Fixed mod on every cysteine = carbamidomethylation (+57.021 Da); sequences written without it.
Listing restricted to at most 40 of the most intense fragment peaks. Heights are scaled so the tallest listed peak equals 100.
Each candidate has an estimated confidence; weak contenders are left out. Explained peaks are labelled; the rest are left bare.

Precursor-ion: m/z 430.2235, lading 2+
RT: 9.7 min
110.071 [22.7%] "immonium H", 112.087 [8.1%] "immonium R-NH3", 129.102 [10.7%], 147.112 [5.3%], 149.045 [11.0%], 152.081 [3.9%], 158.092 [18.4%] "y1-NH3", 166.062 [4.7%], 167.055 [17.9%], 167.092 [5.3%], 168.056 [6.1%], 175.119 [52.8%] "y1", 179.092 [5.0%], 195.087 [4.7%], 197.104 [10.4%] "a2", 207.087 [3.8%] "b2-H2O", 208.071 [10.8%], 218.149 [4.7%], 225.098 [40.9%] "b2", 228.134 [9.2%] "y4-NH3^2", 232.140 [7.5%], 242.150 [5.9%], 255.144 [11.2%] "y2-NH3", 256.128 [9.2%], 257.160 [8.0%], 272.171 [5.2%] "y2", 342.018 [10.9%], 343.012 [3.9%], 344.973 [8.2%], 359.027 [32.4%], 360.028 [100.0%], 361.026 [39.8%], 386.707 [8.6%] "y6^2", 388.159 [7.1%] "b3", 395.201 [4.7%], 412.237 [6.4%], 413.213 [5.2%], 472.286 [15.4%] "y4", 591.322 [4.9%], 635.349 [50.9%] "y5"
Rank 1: SHYVTPR - high, 99%
Modifications: none | Calculated monoisotopic mass: 858.4348 Da | Error: -2.7 ppm | Intensity explained: 44% | Backbone bonds with an ion: 5 of 6 | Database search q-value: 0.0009 | Neutral mass: 858.432 Da | Order not fixed by the main ion series: V4-T5

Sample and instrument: Digestion was done with trypsin. The peptide ions were fragmented by HCD; the mass spectrometer was Q Exactive.